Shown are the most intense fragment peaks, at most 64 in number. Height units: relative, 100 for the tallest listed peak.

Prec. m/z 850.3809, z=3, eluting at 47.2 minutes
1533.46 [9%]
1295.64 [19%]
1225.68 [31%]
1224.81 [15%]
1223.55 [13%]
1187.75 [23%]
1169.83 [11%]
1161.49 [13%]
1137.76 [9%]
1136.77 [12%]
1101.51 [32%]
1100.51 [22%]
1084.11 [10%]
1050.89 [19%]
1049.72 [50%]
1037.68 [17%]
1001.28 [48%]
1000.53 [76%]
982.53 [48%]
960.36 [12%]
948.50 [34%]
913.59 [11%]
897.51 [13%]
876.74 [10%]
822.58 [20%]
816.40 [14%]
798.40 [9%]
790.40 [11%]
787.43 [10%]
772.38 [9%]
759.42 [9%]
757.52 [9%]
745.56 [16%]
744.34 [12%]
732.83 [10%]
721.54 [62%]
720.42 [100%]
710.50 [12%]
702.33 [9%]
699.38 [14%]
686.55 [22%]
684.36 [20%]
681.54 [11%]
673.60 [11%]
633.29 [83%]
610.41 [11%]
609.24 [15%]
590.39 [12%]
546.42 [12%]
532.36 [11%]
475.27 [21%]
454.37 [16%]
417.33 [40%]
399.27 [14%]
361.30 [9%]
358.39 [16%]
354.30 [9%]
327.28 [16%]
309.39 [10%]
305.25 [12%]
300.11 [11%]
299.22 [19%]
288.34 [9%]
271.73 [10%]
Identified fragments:
- 288.34: y2
- 399.27: y3-H2O
- 417.33: y3
- 546.42: y4
- 633.29: y5
- 702.33: y6-H2O
- 720.42: y6
- 798.40: b4
- 816.40: y7-NH3
- 876.74: y16++
- 913.59: b5
- 948.50: y8
- 982.53: b6-H2O
- 1000.53: b6
- 1049.72: y9
- 1050.89: y9 iso1
- 1136.77: y10
- 1137.76: y10 iso1
- 1223.55: y11
- 1225.68: b8
Proposed peptide: (+304.21)-GM(+15.99)C(+57.02)EDSPQTSSTDLSSEELR (confident)
Formula: C93[13C]7H165N28[15N]O44S2 | Monoisotopic mass: 2548.1212 Da | Intensity explained: 46% | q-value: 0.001 | Source protein: Ataxin-3 (Atxn3, O35815) | Residues the ladder does not order: G1-E4, P7-Q8, D13-L14, L19-R20

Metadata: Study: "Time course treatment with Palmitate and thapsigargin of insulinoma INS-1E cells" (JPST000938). The sample was sourced from Rattus rattus. Conditions of this sample: material: INS-1E insulinoma cells; strain: INS-1E. Protease for the digest: trypsin. Measured on LTQ Orbitrap Velos (CID). Fragments were measured at unit resolution, so match them within 0.5 m/z.